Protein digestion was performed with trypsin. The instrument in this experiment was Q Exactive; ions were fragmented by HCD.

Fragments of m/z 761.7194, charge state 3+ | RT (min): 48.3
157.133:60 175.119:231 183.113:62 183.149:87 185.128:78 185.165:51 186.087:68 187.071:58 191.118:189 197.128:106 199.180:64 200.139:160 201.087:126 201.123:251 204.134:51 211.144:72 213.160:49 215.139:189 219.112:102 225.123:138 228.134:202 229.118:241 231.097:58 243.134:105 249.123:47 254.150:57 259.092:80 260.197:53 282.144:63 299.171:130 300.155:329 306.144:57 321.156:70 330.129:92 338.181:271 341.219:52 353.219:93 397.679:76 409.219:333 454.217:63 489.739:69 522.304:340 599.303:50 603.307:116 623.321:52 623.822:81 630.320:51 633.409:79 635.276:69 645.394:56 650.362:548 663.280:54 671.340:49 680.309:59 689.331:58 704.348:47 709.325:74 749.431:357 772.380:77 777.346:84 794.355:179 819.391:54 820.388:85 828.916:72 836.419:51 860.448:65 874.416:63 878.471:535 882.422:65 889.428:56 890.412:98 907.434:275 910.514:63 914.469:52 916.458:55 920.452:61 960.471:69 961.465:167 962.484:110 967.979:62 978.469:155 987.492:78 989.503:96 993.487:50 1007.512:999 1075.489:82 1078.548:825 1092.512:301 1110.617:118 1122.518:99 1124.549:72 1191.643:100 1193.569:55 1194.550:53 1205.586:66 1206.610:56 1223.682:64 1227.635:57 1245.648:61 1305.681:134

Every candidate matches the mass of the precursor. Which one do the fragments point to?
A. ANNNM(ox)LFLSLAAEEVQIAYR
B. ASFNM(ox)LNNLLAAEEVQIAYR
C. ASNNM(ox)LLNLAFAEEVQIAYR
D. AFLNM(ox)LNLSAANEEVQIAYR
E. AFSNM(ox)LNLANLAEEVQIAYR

The peptide is AFSNM(ox)LNLANLAEEVQIAYR (E). Matches (b and y ions) = 11 for A, 14 for B, 12 for C, 10 for D and 20 for E.

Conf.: almost certain
Peak annotations: 157.133 is internal LA-CO, 175.119 is y1+, 185.128 is internal LA, 186.087 is internal AN, 191.118 is a2+, 200.139 is internal LN-CO, 201.087 is internal AE, 201.123 is internal EV-CO, 219.112 is b2+, 228.134 is internal LN, 229.118 is internal EV, 231.097 is internal EE-CO, 259.092 is internal EE, 299.171 is internal NLA, 306.144 is b3+, 321.156 is y2-NH3+, 330.129 is internal AEE, 338.181 is y2+, 341.219 is internal LNL, 409.219 is y3+, 522.304 is y4+, 650.362 is y5+, 663.280 is b6-NH3+, 680.309 is b6+, 749.431 is y6+, 794.355 is b7+, 878.471 is y7+, 889.428 is b8-H2O+, 890.412 is b8-NH3+, 907.434 is b8+, 914.469 is b9-CH4SO+, 960.471 is b9-H2O+, 978.469 is b9+, 989.503 is y17++, 1007.512 is y8+, 1075.489 is b10-NH3+, 1078.548 is y9+, 1092.512 is b10+, 1191.643 is y10+, 1205.586 is b11+, 1305.681 is y11+